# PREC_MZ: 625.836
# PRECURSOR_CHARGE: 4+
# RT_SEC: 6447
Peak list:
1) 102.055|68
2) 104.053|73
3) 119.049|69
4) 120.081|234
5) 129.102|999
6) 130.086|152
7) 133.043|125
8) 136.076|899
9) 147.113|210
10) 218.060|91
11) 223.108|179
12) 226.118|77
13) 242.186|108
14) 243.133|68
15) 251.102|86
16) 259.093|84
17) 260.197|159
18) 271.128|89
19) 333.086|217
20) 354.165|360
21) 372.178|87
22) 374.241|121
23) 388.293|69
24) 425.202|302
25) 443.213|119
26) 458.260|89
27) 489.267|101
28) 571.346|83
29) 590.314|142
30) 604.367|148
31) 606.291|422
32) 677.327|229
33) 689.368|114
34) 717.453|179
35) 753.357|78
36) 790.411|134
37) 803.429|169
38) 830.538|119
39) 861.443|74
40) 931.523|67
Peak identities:
102.055,imm(E)
129.102,y1-H2O
130.086,y1-NH3
136.076,imm(Y)
147.113,y1
223.108,a2
242.186,y2-H2O
251.102,b2
260.197,y2
354.165,internal EEI-H2O
372.178,internal EEI
388.293,y3
458.260,internal LTDK
604.367,y5
717.453,y6
830.538,y7
Call: YSQKEDKYEEEIKILTDKLK
Conf.: probable, 90%
Formula: C112H182N26O38; Intensity explained: 54%; Protein match: Tropomyosin alpha-3 chain (TPM3, P06753); Residues: 215-234; Organism: Homo sapiens; Neutral mass: 2499.315 Da

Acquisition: Taxon: Homo sapiens. Conditions of this sample: strain: primary human umbilical vein endothelial cells (HUVEC); material: cells; extract: nuclear protein fraction; treatment: untreated control; method: Q Exactive, data-dependent label-free. Enzyme: trypsin. Ions fragmented via HCD.